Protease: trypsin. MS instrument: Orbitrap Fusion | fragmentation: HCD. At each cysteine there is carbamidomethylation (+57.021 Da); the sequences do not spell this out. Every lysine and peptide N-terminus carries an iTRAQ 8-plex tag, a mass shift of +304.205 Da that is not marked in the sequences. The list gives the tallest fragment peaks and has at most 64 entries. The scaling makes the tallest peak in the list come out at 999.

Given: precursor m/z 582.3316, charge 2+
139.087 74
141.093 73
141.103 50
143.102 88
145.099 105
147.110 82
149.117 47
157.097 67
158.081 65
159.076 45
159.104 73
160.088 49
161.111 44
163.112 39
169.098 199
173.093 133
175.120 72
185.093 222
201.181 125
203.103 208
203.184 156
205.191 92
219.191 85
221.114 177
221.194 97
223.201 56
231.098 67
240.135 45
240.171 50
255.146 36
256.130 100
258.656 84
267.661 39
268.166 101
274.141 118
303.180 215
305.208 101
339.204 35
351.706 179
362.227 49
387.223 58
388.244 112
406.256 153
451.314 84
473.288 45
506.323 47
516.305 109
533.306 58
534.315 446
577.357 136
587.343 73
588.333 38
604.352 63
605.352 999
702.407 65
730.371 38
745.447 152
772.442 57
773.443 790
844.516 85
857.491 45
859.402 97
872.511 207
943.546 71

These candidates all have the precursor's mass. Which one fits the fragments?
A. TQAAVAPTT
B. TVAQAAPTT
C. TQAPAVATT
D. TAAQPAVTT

C
For the b and y ions, the match counts are 5 for A, 3 for B, 8 for C and 4 for D.

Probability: 99%
Ions assigned: 605.352 is b3, 773.443 is b5, 534.315 is b2, 203.103 is y2-18, 872.511 is b6, 169.098 is AP internal, 221.114 is y2, 406.256 is b1, 745.447 is a5, 577.357 is a3, 173.093 is AT internal, 274.141 is y3-18, 516.305 is b2-18, 268.166 is PAV internal, 844.516 is a6, 587.343 is b3-18, 943.546 is b7, 702.407 is b4, 141.103 is AP-28 internal, 506.323 is a2, 240.135 is APA internal, 588.333 is b3-17, 339.204 is APAV internal